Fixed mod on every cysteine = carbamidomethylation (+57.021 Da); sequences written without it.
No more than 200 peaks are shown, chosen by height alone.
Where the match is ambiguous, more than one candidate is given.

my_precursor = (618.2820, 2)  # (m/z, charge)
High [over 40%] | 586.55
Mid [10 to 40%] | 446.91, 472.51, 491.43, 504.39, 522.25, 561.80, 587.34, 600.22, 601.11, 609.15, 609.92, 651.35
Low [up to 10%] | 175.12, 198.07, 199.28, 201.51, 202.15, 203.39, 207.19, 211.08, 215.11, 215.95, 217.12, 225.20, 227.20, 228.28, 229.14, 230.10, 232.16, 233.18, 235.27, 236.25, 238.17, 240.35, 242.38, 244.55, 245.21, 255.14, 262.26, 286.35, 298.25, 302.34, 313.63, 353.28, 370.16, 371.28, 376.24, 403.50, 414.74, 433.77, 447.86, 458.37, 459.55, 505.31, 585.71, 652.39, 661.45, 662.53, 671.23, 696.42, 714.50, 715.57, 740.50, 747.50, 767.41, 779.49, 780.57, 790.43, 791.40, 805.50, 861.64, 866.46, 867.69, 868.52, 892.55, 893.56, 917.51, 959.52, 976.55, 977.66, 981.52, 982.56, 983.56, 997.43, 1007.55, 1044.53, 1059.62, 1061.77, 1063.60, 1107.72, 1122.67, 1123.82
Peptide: unassigned

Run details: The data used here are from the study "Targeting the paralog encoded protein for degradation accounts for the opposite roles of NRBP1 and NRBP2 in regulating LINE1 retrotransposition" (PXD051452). This one is from Homo sapiens. Experimental condition: strain: MCF-7; material: cells; extract: immunoprecipitate, in-gel trypsin digest. The proteins underwent trypsin digestion. Fragments were measured at unit resolution, so match them within 0.5 m/z.